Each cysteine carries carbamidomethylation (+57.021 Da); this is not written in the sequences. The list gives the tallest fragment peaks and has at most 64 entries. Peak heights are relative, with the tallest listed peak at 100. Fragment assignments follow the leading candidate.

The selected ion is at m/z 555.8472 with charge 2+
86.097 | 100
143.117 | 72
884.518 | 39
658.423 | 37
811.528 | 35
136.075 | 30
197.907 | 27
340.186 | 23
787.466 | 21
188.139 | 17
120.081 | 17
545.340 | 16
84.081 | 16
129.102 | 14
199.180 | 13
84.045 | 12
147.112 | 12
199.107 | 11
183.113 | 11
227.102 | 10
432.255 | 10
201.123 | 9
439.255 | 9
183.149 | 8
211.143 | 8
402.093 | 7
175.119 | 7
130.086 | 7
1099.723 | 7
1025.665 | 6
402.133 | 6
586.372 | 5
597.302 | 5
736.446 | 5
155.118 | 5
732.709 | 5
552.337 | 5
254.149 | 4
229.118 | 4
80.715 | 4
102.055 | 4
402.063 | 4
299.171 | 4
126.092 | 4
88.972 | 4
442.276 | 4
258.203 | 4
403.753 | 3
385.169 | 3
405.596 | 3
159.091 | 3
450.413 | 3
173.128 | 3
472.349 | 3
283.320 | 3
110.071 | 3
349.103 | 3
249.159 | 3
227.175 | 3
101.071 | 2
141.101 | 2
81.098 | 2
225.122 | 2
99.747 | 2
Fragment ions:
175.119 → y1+
432.255 → y4+
545.340 → y5+
658.423 → y6+
787.466 → y7+
884.518 → y8+
227.175 → b2+
199.180 → a2+
340.186 → internal-IPE
84.045 → Imm-E-H2O
86.097 → Imm-L/I
102.055 → Imm-E
Proposed sequence: IIPELLSGIR
Estimated probability: 0.99
Lower-ranked matches: none in contention
Calculated mass: 1109.6808 Da | Mass error: -0.9 ppm | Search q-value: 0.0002 | Protein: E3 ubiquitin-protein ligase (A0A5K4FDD6) | Protein positions: 1664-1673 | Organism: Schistosoma mansoni | Observed mass: 1109.680 Da | Stretches of unproven order: S7-I9

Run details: Biological source: Schistosoma mansoni. Experimental condition: material: esophageal fragment of adult worm; time: adult, 45 days after mouse infection. The peptides result from digestion with trypsin. The instrument in this experiment was Q Exactive HF.